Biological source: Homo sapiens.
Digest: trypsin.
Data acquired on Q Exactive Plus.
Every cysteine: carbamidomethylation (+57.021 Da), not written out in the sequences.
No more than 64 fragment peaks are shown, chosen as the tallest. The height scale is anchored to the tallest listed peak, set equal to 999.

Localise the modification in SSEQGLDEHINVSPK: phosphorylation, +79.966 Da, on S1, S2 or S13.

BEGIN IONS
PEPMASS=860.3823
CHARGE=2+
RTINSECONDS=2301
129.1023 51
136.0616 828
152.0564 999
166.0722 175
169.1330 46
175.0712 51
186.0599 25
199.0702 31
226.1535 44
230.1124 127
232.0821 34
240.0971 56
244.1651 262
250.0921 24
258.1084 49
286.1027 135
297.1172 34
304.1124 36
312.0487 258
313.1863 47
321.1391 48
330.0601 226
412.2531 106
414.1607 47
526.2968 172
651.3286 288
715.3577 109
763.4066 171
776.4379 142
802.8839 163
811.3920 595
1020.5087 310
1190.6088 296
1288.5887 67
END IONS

The peptide is SSEQGLDEHINVS[Phospho]PK; the site is S13. The site that agrees with b(2) at 175.0712, b(3) at 304.1124 and y(11) at 1288.5887 is S13 and not S2. For b(2) at 175.0712, b(3) at 304.1124 and y(11) at 1288.5887, S13 gives a match and placement on S1 gives none.

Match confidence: 99%
Explained peaks:
parent-H3PO4++ 811.3920
y(9)-H3PO4 1020.5087
y(11)-H3PO4 1190.6088
y(2) 244.1651
y(5)-H3PO4 526.2968
y(7)-H3PO4 776.4379
b(3)-H2O 286.1027
y(4)-H3PO4 412.2531
y(11) 1288.5887
b(2) 175.0712
y(1)-H2O 129.1023
y(3)-H3PO4 313.1863
b(4)-H2O 414.1607
y(2)-H2O 226.1535
b(3) 304.1124